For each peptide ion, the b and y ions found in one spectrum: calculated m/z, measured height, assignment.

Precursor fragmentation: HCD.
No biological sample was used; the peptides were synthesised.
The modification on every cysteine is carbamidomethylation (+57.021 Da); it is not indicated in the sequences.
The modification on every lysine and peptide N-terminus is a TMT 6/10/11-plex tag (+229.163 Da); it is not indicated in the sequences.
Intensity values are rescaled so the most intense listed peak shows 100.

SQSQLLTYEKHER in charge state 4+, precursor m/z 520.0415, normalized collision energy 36
175.119=41% = y1;
317.202=9% = b1;
399.743=13% = y4++;
441.220=4% = y3;
445.261=37% = b2;
464.264=13% = y5++;
532.293=22% = b3;
545.796=31% = y6++;
596.320=100% = y7++;
652.862=71% = y8++;
660.351=59% = b4;
709.404=38% = y9++;
773.435=25% = b5;
1090.584=3% = y6;
1191.632=1% = y7

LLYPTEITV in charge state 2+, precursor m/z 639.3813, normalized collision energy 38
118.086=5% = y1;
219.134=34% = y2;
343.254=16% = b1;
456.338=43% = b2;
619.402=100% = b3;
716.454=1% = b4;
817.502=14% = b5;
946.545=54% = b6;
1059.629=4% = b7

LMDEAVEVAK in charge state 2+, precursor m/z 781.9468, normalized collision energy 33
343.254=62% = b1;
376.276=55% = y1;
447.313=53% = y2;
474.295=30% = b2;
546.381=39% = y3;
589.322=100% = b3;
675.424=43% = y4;
718.364=41% = b4;
774.492=28% = y5;
789.401=40% = b5;
845.529=27% = y6;
888.470=31% = b6;
974.572=44% = y7;
1017.512=47% = b7;
1089.599=20% = y8;
1116.581=28% = b8;
1187.618=17% = b9;
1220.639=30% = y9

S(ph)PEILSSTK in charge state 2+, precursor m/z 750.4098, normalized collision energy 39
376.276=80% = y1;
397.169=98% = b1;
477.323=47% = y2;
564.355=59% = y3;
623.264=14% = b3;
651.387=100% = y4;
736.348=8% = b4;
764.472=68% = y5;
877.556=27% = y6;
1006.598=8% = y7;
1103.651=49% = y8

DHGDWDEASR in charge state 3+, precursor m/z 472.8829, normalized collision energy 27
175.119=5% = y1;
241.632=33% = b2++;
262.151=6% = y2;
270.142=18% = b3++;
327.656=100% = b4++;
333.188=24% = y3;
345.197=9% = b1;
382.172=8% = y6++;
420.696=20% = b5++;
462.231=49% = y4;
468.196=2% = y8++;
478.209=59% = b6++;
482.256=20% = b2;
536.726=2% = y9++;
539.278=6% = b3;
542.730=15% = b7++;
577.258=74% = y5;
578.249=22% = b8++;
621.765=1% = b9++;
654.304=43% = b4;
763.337=36% = y6;
840.384=2% = b5;
878.364=13% = y7;
935.385=10% = y8;
955.411=2% = b6

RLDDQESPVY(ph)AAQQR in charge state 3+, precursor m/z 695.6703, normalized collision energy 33
175.119=13% = y1;
193.639=2% = b1++;
303.178=7% = y2;
307.695=40% = b3++;
365.208=100% = b4++;
386.271=1% = b1;
429.238=12% = b5++;
431.236=6% = y3;
458.208=2% = y7++;
493.759=44% = b6++;
502.273=9% = y4;
506.734=54% = y8++;
537.275=59% = b7++;
550.250=8% = y9++;
573.310=14% = y5;
585.801=7% = b8++;
614.382=2% = b3;
635.335=19% = b9++;
729.409=7% = b4;
756.850=10% = b10++;
792.369=7% = b11++;
816.340=19% = y6;
827.887=5% = b12++;
857.468=2% = b5;
891.917=3% = b13++;
915.408=6% = y7;
955.946=2% = b14++;
986.510=5% = b6;
1012.461=27% = y8;
1073.542=10% = b7;
1099.493=9% = y9;
1356.594=1% = y11;
1471.621=3% = y12

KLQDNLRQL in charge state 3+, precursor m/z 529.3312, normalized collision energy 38
132.102=1% = y1;
260.160=1% = y2;
294.218=3% = b1++;
350.760=2% = b2++;
414.789=3% = b3++;
416.262=1% = y3;
472.302=12% = b4++;
529.324=100% = b5++;
585.866=3% = b6++;
643.389=4% = y5;
663.917=1% = b7++;
758.416=1% = y6;
886.474=1% = y7;
999.558=1% = y8

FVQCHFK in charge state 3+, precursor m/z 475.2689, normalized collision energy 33
330.705=26% = y3++;
376.276=60% = y1;
377.239=13% = b1;
410.720=8% = y4++;
451.231=16% = b5++;
476.307=35% = b2;
523.344=100% = y2;
524.284=3% = y6++;
524.765=5% = b6++;
604.366=45% = b3;
660.403=20% = y3;
764.396=36% = b4;
820.434=5% = y4;
901.455=2% = b5

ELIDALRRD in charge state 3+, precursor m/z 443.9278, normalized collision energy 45
134.045=1% = y1;
223.627=1% = y3++;
280.169=2% = y4++;
290.146=10% = y2;
315.688=35% = y5++;
359.213=100% = b1;
373.201=2% = y6++;
429.743=2% = y7++;
472.297=53% = b2;
486.285=3% = y8++;
585.381=8% = b3;
630.368=3% = y5;
700.408=14% = b4;
771.445=1% = b5

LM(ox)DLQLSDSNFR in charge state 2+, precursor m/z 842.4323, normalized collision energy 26
175.119=15% = y1;
322.187=4% = y2;
343.254=25% = b1;
436.230=2% = y3;
490.290=7% = b2;
523.262=100% = y4;
605.317=58% = b3;
638.289=4% = y5;
718.401=10% = b4;
725.321=9% = y6;
838.405=9% = y7;
846.459=13% = b5;
959.543=12% = b6;
966.464=9% = y8;
1046.575=5% = b7;
1079.548=62% = y9;
1161.602=52% = b8;
1194.575=7% = y10;
1248.634=3% = b9;
1341.610=9% = y11;
1362.677=5% = b10;
1509.746=6% = b11